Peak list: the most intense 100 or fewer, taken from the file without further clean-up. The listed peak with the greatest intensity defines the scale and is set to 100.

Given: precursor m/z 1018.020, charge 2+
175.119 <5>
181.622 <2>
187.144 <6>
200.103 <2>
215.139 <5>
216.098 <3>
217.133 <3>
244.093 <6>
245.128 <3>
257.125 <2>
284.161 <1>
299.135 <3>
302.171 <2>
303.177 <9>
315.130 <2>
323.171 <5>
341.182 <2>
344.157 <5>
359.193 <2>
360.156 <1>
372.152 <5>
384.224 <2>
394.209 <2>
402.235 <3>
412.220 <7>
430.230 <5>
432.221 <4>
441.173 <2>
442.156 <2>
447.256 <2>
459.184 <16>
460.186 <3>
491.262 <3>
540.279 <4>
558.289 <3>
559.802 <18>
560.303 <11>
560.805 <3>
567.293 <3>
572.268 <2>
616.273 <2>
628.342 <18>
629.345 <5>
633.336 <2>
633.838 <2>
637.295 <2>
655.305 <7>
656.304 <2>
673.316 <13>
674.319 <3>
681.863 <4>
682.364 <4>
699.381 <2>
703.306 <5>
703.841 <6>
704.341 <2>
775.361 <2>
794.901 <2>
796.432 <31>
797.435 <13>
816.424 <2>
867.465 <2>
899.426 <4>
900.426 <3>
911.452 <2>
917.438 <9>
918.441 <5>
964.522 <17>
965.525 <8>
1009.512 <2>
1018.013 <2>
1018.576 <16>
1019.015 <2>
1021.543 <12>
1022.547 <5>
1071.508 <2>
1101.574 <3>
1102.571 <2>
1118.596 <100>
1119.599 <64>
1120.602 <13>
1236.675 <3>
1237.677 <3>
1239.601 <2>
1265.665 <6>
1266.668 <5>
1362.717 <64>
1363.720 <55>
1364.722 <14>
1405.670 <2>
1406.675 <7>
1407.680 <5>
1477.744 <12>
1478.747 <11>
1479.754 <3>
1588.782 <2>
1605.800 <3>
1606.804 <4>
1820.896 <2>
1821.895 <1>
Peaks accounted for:
- 175.12: y1
- 187.14: a2
- 200.10: internal AQ
- 215.14: b2
- 216.10: internal SGA
- 217.13: internal PF-CO
- 244.09: internal QD
- 245.13: internal PF
- 257.13: internal GAQ
- 284.16: b3-H2O
- 302.17: b3
- 303.18: y3
- 315.13: internal AQD
- 323.17: internal PGPA
- 341.18: b4-H2O
- 344.16: internal SGAQ
- 359.19: b4
- 360.16: internal DPF
- 372.15: internal GAQD
- 402.24: a5
- 412.22: b5-H2O
- 430.23: b5
- 432.22: y4
- 491.26: internal PGPAPA
- 540.28: b6-H2O
- 558.29: b6
- 559.80: y12++
- 560.30: y12++ isotope
- 560.81: y12++ 2nd isotope
- 567.29: internal PFPGPA
- 628.34: y6
- 629.35: y6 isotope
- 633.34: y13++
- 633.84: y13++ isotope
- 655.31: b7-H2O
- 656.30: b7-H2O isotope
- 673.32: b7
- 674.32: b7 isotope
- 681.86: y14++
- 682.36: y14++ isotope
- 699.38: y7
- 796.43: y8
- 797.44: y8 isotope
- 867.47: y9
- 899.43: b9-H2O
- 900.43: b9-H2O isotope
- 917.44: b9
- 918.44: b9 isotope
- 964.52: y10
- 965.53: y10 isotope
- 1009.51: precursor-NH3++
- 1018.01: precursor++
- 1021.54: y11
- 1022.55: y11 isotope
- 1071.51: b11
- 1101.57: y12-NH3
- 1102.57: y12-NH3 isotope
- 1118.60: y12
- 1119.60: y12 isotope
- 1120.60: y12 2nd isotope
- 1239.60: b13
- 1265.67: y13
- 1266.67: y13 isotope
- 1362.72: y14
- 1363.72: y14 isotope
- 1364.72: y14 2nd isotope
- 1477.74: y15
- 1478.75: y15 isotope
- 1479.75: y15 2nd isotope
- 1588.78: y16-NH3
- 1605.80: y16
- 1606.80: y16 isotope
- 1820.90: y19
- 1821.90: y19 isotope
Top hit: TLSGAQDPFPGPAPAPVEGAR [very high]
Modified residues: none | Calculated monoisotopic mass: 2034.0171 Da | Intensity explained: 88% | Cleavages seen: 17 of 20 | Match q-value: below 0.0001 | Neutral mass: 2034.025 Da | Residues whose order the peaks leave open: T1-L2, P16-V17, G19-A20

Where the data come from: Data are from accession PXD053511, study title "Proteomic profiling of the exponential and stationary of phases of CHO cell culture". Sample origin: Cricetulus griseus. Conditions of this sample: strain: CHO-K1GS (non-antibody producing); material: cell pellet; medium: CD FortiCHO with 4 mM L-glutamine; treatment: cycloheximide before harvest; dose: 100 µg/ml for 5 min; time: 96 h (exponential phase). Protease used: trypsin. The spectra come from Orbitrap Eclipse, and fragmentation was by HCD.